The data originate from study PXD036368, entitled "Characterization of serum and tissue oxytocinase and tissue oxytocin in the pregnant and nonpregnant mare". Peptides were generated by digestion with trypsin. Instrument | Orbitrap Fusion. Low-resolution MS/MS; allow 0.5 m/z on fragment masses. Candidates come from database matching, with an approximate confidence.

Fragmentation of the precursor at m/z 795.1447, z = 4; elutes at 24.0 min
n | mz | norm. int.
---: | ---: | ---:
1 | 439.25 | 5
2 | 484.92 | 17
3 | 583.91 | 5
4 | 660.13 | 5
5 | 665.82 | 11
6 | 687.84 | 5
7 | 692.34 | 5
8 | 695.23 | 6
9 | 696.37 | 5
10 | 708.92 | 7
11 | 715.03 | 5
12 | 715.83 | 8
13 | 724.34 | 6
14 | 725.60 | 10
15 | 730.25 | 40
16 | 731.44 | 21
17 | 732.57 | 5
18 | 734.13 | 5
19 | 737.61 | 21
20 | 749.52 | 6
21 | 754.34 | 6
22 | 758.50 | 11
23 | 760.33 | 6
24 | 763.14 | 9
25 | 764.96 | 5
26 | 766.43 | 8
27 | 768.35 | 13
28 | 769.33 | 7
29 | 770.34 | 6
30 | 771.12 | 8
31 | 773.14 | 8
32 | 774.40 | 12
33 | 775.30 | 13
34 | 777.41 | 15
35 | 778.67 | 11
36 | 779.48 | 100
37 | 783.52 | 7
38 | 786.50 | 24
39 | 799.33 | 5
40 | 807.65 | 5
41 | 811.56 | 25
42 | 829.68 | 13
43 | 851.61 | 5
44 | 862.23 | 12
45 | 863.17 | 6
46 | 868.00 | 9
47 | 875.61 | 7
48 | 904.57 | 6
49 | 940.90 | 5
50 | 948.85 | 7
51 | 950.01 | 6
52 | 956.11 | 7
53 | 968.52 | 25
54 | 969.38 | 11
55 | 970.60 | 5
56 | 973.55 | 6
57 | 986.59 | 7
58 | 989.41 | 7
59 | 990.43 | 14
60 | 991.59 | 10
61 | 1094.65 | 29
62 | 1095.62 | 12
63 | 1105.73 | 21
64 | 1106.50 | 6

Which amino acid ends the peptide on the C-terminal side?
Arginine (R).

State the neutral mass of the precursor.
The neutral mass is 3176.550 Da, from (m/z − 1.00728) × 4.

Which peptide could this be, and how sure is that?
GM(+15.99)EDKDGLKPIIDKPPEDSQPLEM(+15.99)LGHR
Reliability: confident

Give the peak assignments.
  730.25 y19³⁺
  1094.65 y19²⁺
  968.52 y8
  811.56 y14²⁺
  737.61 b20³⁺
  1105.73 b20²⁺
  484.92 y8²⁺
  990.43 b9
  829.68 y22³⁺
  862.23 b8
  665.82 b18³⁺
  758.50 y6
  969.38 y8 13C
  991.59 b9 13C
  763.14 y13²⁺
  875.61 y15²⁺
  863.17 b8 13C
  692.34 b6

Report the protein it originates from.
Inter-alpha-trypsin inhibitor heavy chain H1 (ITIH1, A0A9L0S1S1), residues 612 to 639.

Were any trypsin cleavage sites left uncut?
1, located after K5.